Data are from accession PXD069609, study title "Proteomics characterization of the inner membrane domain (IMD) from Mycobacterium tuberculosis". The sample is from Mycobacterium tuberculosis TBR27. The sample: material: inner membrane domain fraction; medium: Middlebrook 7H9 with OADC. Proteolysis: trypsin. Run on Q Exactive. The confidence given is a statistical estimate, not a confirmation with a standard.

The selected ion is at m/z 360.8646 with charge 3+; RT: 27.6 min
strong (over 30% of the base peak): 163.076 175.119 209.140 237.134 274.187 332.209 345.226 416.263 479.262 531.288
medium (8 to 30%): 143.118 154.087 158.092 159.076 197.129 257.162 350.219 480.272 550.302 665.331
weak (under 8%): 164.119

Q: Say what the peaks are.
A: {"345.226": "y3", "237.134": "b2", "332.209": "b3-H2O", "274.187": "y2", "479.262": "b4", "416.263": "y4", "175.119": "y1", "209.140": "a2", "531.288": "y5", "665.331": "b6", "350.219": "b3", "257.162": "y2-NH3", "480.272": "b4 isotope", "550.302": "b5", "158.092": "y1-NH3"}

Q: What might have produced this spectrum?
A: HVLEADAAVR (confident)